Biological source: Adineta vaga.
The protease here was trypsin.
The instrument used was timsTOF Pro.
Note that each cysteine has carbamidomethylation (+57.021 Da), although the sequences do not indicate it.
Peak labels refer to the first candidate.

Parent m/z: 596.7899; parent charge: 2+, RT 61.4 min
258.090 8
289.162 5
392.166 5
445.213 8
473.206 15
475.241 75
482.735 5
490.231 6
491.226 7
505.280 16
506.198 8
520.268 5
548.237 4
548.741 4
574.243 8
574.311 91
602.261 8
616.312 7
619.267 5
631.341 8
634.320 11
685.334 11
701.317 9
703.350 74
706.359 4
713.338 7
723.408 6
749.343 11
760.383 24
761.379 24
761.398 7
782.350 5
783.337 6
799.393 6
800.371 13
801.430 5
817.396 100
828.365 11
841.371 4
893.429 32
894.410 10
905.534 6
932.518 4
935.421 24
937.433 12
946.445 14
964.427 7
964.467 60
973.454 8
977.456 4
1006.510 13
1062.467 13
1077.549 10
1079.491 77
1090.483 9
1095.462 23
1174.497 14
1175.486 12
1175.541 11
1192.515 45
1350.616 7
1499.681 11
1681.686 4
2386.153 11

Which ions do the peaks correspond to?
289.162 y2; 473.206 b4-NH3; 475.241 y3; 482.735 y7 2+; 490.231 b4; 574.311 y4; 619.267 b5; 701.317 b6-NH3; 703.350 y5; 799.393 y6-H2O; 800.371 y6-NH3; 817.396 y6; 946.445 y7-H2O; 964.467 y7; 1062.467 y8-NH3; 1079.491 y8

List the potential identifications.
- LDFNEVWNR (confident, 99%)

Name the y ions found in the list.
y2, y3, y4, y5, y6, y7 and y8.